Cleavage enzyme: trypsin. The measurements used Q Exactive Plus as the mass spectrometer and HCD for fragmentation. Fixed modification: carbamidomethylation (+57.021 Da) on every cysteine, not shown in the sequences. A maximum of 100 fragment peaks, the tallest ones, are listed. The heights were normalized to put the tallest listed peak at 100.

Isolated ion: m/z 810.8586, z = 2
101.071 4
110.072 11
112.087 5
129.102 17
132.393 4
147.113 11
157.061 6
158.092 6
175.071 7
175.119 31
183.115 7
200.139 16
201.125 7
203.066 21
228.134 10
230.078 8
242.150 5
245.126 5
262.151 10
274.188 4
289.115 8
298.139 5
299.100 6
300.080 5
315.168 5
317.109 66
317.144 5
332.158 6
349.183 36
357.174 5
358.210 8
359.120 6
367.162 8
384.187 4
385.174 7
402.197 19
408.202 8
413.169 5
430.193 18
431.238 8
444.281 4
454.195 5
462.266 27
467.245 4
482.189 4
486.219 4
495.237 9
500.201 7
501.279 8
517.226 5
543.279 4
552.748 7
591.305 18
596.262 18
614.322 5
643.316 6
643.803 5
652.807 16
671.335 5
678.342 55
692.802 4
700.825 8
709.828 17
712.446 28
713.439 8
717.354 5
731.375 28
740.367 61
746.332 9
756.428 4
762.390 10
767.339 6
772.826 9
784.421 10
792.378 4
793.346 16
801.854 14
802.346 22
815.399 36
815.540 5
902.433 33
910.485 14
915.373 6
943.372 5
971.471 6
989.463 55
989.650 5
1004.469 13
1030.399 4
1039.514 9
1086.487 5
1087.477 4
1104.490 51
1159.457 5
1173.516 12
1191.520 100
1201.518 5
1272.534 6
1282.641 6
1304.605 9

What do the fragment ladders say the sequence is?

Precursor at m/z 810.8586 and 2+, hence neutral mass 1619.703 Da.

The y ions, taken from the C-terminus, build up from water plus a proton (19.018):
y1 175.119: +156.101 = R
y2 262.151: +87.032 = S
y3 349.183: +87.032 = S
y4 462.266: +113.083 = L/I
y5 591.305: +129.039 = E
y6 678.342: +87.037 = S
y7 815.399: +137.057 = H
y8 902.433: +87.034 = S
y9 989.463: +87.030 = S
y10 1104.490: +115.027 = D
y11 1191.520: +87.030 = S
y12 1304.605: +113.085 = L/I
From: last y ion; to: whole peptide (MH+); difference: 316.10 = a gap, not read here

Stepping through the b ions from the N-terminus, beginning from a proton (1.007):
b2 203.066: +202.059 = a gap consistent with A + M, or D + S
b3 317.109: +114.043 = N
b4 430.193: +113.084 = L/I
b5 517.226: +87.033 = S
b ion 943.372: +426.146 = a gap, not read here
b ion 1030.399: +87.027 = S
b ion 1159.457: +129.058 = E
b ion 1272.534: +113.077 = L/I
Whole peptide (MH+, less water) minus the last b ion: 330.17 = a gap, not read here

Sequence with mass gaps: {202.059}NLSDSSHSELSSR. L stands for leucine or isoleucine, which have the same mass.

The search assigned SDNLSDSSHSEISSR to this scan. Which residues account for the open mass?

SD weighs 202.059, for the gap of 202.059.
Peptide mass: 1619.702 Da (calculated).

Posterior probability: 0.99
Fragment assignments: y(1) +R 175.119 | y(2) +S 262.151 | y(3) +S 349.183 | y(4) +I 462.266 | y(5) +E 591.305 | y(6) +S 678.342 | y(7) +H 815.399 | y(7)++ 408.202 | y(8) +S 902.433 | y(9) +S 989.463 | y(9)++ 495.237 | y(10) +D 1104.490 | y(10)++ 552.748 | y(11) +S 1191.520 | y(11)++ 596.262 | y(12) +L 1304.605 | y(12)++ 652.807 | y(13)++ +N 709.828 | y(14)++ +D 767.339 | b(2) +SD 203.066 | b(3) +N 317.109 | b(4) +L 430.193 | b(5) +S 517.226 | b(9) 943.372 | b(10) +S 1030.399 | b(11) +E 1159.457 | b(12) +I 1272.534 | y(1)-NH3 158.092 | y(2)-NH3 245.126 | y(3)-NH3 332.158 | y(10)-H2O 1086.487 | y(11)-H2O 1173.516 | y(12)-H2O++ 643.803 | y(13)-H2O++ 700.825 | b(3)-H2O 299.100 | b(3)-NH3 300.080 | b(4)-NH3 413.169 | b(5)-NH3 500.201 | a(2) 175.071 | a(3) 289.115 | a(4) 402.197 | a(9) 915.373 | precursor-H2O++ 801.854 | precursor-NH3++ 802.346 | int LS-H2O 183.115 | int NL-CO 200.139 | int LS 201.125 | int NL 228.134 | int DN 230.078 | int NLS 315.168 | imm H 110.072 | imm R-NH3 112.087